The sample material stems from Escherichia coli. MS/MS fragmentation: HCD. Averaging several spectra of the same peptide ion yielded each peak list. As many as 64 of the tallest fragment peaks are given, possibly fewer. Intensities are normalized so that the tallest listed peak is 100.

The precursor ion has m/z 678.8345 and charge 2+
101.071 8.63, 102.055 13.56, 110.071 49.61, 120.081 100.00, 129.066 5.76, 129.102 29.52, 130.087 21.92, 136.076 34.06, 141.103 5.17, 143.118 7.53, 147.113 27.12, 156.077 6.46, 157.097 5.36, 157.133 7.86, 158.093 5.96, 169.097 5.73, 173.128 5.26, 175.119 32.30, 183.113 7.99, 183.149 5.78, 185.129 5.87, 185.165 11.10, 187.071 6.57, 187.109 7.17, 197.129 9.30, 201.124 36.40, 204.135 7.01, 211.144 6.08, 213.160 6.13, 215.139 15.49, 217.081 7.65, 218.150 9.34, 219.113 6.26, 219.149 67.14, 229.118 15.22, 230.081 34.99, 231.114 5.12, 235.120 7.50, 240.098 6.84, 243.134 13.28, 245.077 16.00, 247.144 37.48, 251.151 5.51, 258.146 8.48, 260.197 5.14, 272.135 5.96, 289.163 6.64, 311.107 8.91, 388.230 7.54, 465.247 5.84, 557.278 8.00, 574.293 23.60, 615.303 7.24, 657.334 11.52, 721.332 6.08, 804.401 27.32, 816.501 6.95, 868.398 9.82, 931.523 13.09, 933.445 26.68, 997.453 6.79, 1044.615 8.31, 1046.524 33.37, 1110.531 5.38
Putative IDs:
1. FVLEFM[Oxidation]GEVNR (0.99)
Molecular formula: C61H93N15O18S
Calculated monoisotopic mass: 1355.6544 Da
Source protein: Sulfate/thiosulfate import ATP-binding protein CysA (cysA, P16676)
Location: 232-242
Taxon: Escherichia coli
Assigned peaks:
| m/z | ion |
|---|---|
| 175.12 | y1 |
| 289.16 | y2 |
| 388.23 | y3 |
| 574.29 | y5 |
| 721.33 | y6 |
| 868.40 | y7 |
| 997.45 | y8 |
| 1110.53 | y9 |
| 247.14 | b2 |
| 158.09 | y1-17 |
| 272.14 | y2-17 |
| 657.33 | y6-64 |
| 804.40 | y7-64 |
| 933.45 | y8-64 |
| 1046.52 | y9-64 |
| 219.15 | a2 |
| 102.06 | Imm-E |
| 120.08 | Imm-F |